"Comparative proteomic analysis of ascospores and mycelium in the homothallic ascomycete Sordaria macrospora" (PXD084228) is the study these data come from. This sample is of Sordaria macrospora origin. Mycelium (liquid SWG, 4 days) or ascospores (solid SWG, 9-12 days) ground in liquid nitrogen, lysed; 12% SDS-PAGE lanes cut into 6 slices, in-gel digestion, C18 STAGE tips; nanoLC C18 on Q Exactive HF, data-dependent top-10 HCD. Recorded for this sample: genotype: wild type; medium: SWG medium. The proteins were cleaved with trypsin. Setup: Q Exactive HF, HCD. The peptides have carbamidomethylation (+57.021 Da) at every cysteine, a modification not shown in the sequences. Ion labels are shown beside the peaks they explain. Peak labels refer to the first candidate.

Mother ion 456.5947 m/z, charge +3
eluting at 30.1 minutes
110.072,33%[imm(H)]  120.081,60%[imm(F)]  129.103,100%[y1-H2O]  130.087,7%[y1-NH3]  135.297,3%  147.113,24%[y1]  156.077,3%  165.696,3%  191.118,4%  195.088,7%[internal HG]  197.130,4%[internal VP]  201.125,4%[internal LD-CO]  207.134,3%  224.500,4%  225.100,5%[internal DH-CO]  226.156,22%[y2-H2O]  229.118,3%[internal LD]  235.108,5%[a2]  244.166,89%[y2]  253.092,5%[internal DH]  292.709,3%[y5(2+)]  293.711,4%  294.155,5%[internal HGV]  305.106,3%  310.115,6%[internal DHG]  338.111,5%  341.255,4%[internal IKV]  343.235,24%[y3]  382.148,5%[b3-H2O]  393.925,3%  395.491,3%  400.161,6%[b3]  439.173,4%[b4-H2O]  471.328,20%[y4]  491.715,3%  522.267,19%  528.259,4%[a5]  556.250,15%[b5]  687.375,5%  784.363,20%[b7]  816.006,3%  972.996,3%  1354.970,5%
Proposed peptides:
- FDHGVLDIKVPK (99%)
Modifications: none
Elemental formula: C64H102N16O17
Calculated monoisotopic mass: 1366.7609 Da
Intensity explained: 86%
Neutral mass: 1366.762 Da